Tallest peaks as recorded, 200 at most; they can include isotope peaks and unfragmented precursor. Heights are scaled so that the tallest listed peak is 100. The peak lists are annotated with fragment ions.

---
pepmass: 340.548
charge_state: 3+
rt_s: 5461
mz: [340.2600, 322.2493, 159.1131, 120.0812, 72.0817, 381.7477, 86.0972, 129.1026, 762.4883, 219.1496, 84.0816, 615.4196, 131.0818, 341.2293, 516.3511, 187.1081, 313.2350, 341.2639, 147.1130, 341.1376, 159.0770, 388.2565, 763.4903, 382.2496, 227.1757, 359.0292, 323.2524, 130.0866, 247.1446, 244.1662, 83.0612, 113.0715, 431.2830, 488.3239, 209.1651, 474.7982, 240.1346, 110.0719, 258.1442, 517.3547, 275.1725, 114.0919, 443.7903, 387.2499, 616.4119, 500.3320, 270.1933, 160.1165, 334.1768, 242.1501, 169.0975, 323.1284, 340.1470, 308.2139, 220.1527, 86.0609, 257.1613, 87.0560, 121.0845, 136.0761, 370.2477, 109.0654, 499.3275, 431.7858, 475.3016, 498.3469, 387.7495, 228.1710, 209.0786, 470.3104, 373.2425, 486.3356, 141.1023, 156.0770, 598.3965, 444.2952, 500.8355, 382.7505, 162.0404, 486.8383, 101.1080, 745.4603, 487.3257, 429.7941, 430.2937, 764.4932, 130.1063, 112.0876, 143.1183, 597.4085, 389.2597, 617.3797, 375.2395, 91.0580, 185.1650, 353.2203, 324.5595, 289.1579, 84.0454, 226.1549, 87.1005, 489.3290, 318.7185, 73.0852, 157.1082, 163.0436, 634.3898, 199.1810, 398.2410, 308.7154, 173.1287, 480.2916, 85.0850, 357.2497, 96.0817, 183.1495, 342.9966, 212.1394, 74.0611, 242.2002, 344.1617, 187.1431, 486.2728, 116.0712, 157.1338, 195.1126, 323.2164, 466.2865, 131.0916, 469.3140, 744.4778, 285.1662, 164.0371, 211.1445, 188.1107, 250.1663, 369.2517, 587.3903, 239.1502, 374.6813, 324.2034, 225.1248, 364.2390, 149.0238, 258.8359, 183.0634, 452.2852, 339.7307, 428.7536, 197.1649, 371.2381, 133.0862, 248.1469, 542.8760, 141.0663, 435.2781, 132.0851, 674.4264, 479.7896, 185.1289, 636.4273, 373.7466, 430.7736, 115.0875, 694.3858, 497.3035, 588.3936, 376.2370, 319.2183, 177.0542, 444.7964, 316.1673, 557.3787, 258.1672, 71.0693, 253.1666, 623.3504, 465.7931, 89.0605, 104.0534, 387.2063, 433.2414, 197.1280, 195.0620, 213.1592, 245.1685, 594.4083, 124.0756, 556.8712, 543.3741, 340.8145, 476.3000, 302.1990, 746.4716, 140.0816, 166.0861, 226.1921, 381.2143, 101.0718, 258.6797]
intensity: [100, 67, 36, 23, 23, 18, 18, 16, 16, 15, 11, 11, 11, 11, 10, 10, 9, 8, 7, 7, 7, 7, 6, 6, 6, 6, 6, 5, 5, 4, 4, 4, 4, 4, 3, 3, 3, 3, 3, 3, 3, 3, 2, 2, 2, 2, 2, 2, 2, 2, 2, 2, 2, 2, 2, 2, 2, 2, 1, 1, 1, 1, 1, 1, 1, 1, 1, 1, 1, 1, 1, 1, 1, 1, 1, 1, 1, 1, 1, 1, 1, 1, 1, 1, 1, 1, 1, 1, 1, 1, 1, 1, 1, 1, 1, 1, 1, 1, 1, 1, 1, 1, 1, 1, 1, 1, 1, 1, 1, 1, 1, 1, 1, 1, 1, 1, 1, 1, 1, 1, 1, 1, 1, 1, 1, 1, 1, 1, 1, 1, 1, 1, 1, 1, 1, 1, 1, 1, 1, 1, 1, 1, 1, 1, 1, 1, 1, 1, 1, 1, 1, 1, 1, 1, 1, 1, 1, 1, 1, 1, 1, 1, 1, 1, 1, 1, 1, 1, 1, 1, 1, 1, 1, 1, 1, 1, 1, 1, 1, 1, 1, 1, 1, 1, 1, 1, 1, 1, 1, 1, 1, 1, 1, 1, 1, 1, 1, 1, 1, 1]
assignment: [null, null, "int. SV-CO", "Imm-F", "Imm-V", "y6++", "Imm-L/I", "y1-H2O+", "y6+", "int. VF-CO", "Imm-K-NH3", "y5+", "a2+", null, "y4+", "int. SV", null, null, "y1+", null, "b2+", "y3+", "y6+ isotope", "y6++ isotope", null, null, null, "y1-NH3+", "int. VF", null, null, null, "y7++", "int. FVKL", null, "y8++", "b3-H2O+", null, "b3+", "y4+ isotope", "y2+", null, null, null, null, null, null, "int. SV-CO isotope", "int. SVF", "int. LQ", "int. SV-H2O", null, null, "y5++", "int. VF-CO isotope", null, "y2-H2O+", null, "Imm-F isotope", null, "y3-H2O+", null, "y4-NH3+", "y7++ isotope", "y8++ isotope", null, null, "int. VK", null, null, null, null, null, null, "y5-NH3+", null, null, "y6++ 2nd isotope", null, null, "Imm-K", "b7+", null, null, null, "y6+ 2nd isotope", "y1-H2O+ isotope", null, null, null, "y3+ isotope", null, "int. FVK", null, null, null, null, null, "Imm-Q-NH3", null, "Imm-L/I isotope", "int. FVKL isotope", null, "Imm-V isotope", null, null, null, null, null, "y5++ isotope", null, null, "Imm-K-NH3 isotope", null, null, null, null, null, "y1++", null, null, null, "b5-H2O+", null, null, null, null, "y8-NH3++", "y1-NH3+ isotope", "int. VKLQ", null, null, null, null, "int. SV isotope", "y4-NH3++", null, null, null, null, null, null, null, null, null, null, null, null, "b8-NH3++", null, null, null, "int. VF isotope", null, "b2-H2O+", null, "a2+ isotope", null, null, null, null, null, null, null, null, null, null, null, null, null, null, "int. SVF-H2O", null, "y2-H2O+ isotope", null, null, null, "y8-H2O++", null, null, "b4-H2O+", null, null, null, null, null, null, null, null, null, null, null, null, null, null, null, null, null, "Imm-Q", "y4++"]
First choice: ASVFVKLQK
Match probability: 0.99
Theoretical neutral mass: 1018.6175 Da
Share of listed intensity explained: 51%
Bond coverage: 8 of 8
Neutral mass: 1018.622 Da
Residues whose order the peaks leave open: none

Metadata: The sample under study is from Homo sapiens. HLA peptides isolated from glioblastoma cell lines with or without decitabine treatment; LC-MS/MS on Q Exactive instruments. Experimental condition: material: glioblastoma cell line cells. Note that fragmentation was by HCD.